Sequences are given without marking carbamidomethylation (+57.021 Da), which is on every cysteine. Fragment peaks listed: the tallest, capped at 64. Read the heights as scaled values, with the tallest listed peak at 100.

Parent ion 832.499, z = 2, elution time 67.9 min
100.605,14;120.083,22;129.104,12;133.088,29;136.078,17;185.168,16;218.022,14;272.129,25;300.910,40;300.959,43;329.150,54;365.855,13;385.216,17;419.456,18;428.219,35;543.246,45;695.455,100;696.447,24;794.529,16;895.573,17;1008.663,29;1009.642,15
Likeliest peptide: [Carbamyl]-DIGVDIITVPPAIIGK
Estimated probability: 90%
Mods: carbamylation on the N-terminus; Calculated monoisotopic mass: 1662.9556 Da; Explained intensity: 57%; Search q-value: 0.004; Order taken from the database: D1-I2, P10-K16
Peaks accounted for: 129.10 = y1-H2O, 272.13 = b2, 329.15 = b3, 385.22 = internal IGVD, 428.22 = b4, 543.25 = b5, 695.46 = y7, 794.53 = y8, 895.57 = y9, 1008.66 = y10

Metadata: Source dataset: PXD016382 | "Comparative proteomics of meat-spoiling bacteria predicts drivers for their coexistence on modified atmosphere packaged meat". The sample: material: bacterial cells; medium: meat simulation medium; time: exponential growth phase. Protein digestion was performed with trypsin. Acquisition: HCD on Q Exactive HF-X.